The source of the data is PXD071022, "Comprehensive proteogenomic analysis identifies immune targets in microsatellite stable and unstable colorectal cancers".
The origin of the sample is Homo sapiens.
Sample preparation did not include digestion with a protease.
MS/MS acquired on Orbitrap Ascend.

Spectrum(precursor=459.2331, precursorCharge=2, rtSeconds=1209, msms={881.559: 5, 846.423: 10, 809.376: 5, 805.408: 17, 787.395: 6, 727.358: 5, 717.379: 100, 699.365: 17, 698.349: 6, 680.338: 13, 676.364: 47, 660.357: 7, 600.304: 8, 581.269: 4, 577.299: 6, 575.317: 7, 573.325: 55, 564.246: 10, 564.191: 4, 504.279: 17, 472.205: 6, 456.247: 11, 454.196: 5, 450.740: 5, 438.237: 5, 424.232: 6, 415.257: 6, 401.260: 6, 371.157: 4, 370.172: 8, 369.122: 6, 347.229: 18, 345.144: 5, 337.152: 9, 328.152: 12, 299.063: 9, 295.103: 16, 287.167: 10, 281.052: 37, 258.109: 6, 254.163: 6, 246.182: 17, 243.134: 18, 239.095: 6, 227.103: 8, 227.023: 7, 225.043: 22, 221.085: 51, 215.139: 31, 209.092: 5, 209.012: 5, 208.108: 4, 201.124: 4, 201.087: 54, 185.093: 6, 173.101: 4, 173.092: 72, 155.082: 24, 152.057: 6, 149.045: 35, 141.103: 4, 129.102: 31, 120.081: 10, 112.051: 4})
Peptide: AEGSPETKV 0.99
Modifications: none | Monoisotopic mass: 916.4502 Da | Precursor mass error: +1.6 ppm | Backbone bonds with an ion: 6 of 8 | Organism: Homo sapiens | Measured neutral mass: 916.452 Da | Order not shown by the fragments: P5-E6, K8-V9
Marked peaks: 173.09: a(2), 201.09: b(2), 246.18: y(2), 258.11: b(3), 287.17: y(5)(2+), 328.15: int(PET), 345.14: b(4), 347.23: y(3), 371.16: int(EGSP), 456.25: int(PETK), 573.33: y(5), 660.36: y(6), 699.37: y(7)-18, 717.38: y(7), 846.42: y(8)